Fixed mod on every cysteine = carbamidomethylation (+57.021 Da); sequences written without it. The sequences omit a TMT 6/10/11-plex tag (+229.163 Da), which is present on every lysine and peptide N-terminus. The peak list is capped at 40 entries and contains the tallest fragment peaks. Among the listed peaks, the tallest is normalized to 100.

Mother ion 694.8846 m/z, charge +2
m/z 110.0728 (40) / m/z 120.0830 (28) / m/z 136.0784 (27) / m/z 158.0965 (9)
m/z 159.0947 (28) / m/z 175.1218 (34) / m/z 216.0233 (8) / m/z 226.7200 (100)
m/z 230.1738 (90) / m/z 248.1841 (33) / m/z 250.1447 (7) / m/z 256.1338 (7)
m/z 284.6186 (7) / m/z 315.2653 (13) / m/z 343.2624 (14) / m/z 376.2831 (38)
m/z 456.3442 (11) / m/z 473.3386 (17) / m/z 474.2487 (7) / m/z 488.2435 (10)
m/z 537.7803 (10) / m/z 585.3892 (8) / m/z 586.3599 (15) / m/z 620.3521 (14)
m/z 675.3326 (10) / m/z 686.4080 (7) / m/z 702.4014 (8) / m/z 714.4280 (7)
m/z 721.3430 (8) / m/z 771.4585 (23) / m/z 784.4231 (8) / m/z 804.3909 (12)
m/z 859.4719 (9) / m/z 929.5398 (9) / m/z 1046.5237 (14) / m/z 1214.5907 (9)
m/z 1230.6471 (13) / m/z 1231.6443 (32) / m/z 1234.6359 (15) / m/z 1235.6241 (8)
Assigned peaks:
158.0965,y1-NH3
159.0947,Imm-W
175.1218,y1
230.1738,intact tag
315.2653,a1
343.2624,b1
456.3442,b2
585.3892,b3
675.3326,y5
714.4280,b4
771.4585,b5
804.3909,y6
1046.5237,y8
Top hit: LLEEGWQER
Assignment confidence: 99%
Error: +17.8 ppm | Intensity explained: 36% | Bonds covered: 6 of 8 | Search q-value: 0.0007 | Residues whose order the peaks leave open: W6-E8

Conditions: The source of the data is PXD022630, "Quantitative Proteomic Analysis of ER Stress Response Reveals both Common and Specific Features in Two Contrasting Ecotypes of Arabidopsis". Sample origin: Arabidopsis thaliana. Conditions of this sample: material: whole seedlings. Enzyme: trypsin. These are HCD spectra acquired on Q Exactive.